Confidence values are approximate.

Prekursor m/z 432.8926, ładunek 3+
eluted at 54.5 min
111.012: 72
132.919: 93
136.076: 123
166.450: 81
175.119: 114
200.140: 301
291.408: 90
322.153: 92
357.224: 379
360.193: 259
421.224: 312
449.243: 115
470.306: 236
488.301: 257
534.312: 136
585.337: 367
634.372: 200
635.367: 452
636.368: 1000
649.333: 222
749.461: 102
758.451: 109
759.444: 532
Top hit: YTLAAQDLVM[Oxidation]R [0.99]
Modified residues: oxidation on M10
Theoretical neutral mass: 1295.6544 Da
Intensity explained: 42%
Protein match: Protein phosphatase 1H (Ppm1h, Q5M821)
Species: Rattus norvegicus
Neutral mass: 1295.656 Da
Stretches of unproven order: Y1-A4, A5-Q6
Peak annotations:
- 136.08: imm(Y)
- 175.12: y(1)
- 322.15: y(2)
- 357.22: y(3)-CH4SO
- 360.19: b(3)-H2O
- 421.22: y(3)
- 449.24: b(4)
- 470.31: y(4)-CH4SO
- 534.31: y(4)
- 585.34: y(5)-CH4SO
- 649.33: y(5)

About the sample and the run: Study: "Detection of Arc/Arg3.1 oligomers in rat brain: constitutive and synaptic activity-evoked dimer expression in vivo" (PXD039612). The sample was sourced from Rattus norvegicus. Digestion enzyme: trypsin. Acquired on Orbitrap Exploris 480 with HCD.